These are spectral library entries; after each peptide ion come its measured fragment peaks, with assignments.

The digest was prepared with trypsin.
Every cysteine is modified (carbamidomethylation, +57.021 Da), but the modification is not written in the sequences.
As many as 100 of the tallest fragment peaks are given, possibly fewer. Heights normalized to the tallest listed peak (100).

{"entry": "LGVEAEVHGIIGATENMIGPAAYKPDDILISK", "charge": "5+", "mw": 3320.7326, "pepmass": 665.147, "peak_list": {"1487.82": [100, "y14"], "900.52": [45, "y8"], "86.10": 41, "1005.52": [38, "b10"], "234.14": [38, "y2"], "800.96": [32, "y15(2+)"], "715.89": [32, "y13(2+)"], "892.43": 31, "1118.64": [29, "b11"], "900.48": 26, "667.35": 25, "1476.78": [23, "b15"], "806.43": 23, "801.45": 23, "1430.79": [22, "y13"], "345.14": [22, "int(TEN)"], "441.19": 22, "1731.93": [21, "y16"], "1329.70": [20, "b14-18"], "1118.60": 20, "573.41": [20, "y5"], "460.22": 19, "1191.64": [19, "y10"], "1028.60": [18, "y9"], "226.12": [18, "int(GPA)"], "1334.74": 18, "1721.84": [18, "b17"], "554.28": [17, "int(PDDIL)"], "347.23": [16, "y3"], "849.43": 16, "231.09": 16, "900.46": 16, "1459.76": 16, "736.36": 16, "1175.65": [16, "b12"], "1572.78": [15, "b16-18"], "1246.67": [15, "b13"], "328.11": [15, "int(PDD)"], "432.21": 15, "1141.59": 15, "1006.55": 15, "902.49": 15, "1028.51": 15, "779.39": 14, "1118.57": 14, "1119.62": 14, "240.13": [14, "int(PAA)"], "1591.80": 14, "795.91": [14, "b16(2+)"], "87.06": 13, "716.41": 13, "432.23": 13, "682.36": 13, "120.09": 13, "84.09": 13, "244.09": 13, "246.09": 12, "659.37": 12, "292.17": 12, "948.51": 12, "226.08": 12, "797.44": 12, "977.52": 12, "530.32": 11, "588.31": 11, "470.26": [11, "b5"], "1193.64": 11, "1347.71": [11, "b14"], "129.10": [10, "y1-18"], "744.94": 10, "911.47": 10, "155.08": 10, "569.28": 10, "971.48": 10, "1254.64": 10, "297.15": [10, "int(GPAA)"], "891.43": 9, "836.42": 9, "892.49": 9, "359.17": 9, "597.29": 9, "1247.65": 9, "86.11": 9, "688.41": [9, "y6"], "800.93": 9, "1263.71": 9, "632.35": 9, "104.05": [9, "immonium M"], "177.11": 9, "269.16": 9, "399.22": [9, "b4"], "489.29": 9, "534.33": 9, "1005.58": 9, "1142.57": 9, "1159.60": 9, "1062.55": 9, "286.14": 8, "684.40": 8, "403.20": [8, "int(PAAY)"]}}
Est. probability: 99%

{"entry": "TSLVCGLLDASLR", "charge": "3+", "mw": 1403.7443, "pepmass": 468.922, "peak_list": {"561.30": [100, "y5"], "446.27": [66, "y4"], "674.38": [45, "y6"], "175.12": [30, "y1"], "375.24": [23, "y3"], "284.16": [19, "b3-18"], "331.14": [16, "int(CGL)"], "201.12": [15, "int(SL)"], "229.12": [14, "int(LD)"], "133.04": [13, "immonium C(cam)"], "173.13": [11, "int(SL-28)"], "302.17": [11, "b3"], "161.09": [11, "a2"], "218.06": [10, "int(CG)"], "600.28": [10, "b6-18"], "288.20": [9, "y2"], "189.09": [8, "b2"], "143.12": 8, "271.18": [8, "y2-17"], "844.49": [8, "y8"], "590.30": [7, "a6"], "274.10": [7, "int(DAS)"], "159.08": [7, "int(AS)"], "185.16": 5, "133.09": 5, "582.27": 5, "1004.51": [5, "y9"], "116.07": 4, "544.28": [4, "y5-17"], "358.21": [4, "y3-17"], "543.29": [4, "y5-18"], "158.09": [4, "y1-17"], "303.15": 4, "713.36": [4, "b7-18"], "501.21": 4, "555.26": 4, "317.13": [4, "int(VCG)"], "618.29": [3, "b6"], "260.11": [3, "int(VC)"], "116.02": 3, "187.07": [3, "int(DA)"], "401.24": [3, "b4"], "319.11": 3, "446.21": 3, "183.11": [3, "int(SL-18)"], "129.10": 3, "235.09": 3, "370.23": 3, "157.13": 3, "1405.99": 3, "1369.02": 3, "156.11": 3, "141.07": [2, "int(AS-18)"], "463.70": 2, "1056.47": 2, "341.18": 2, "502.22": 2, "291.11": 2, "875.10": 2, "120.08": 2, "305.04": 2, "125.90": 2, "256.09": [2, "int(DAS-18)"], "199.18": 2, "374.53": 2, "110.07": 2, "117.10": 2, "99.06": 2, "112.09": [2, "immonium R-17"], "284.19": 2}}
Est. probability: 99%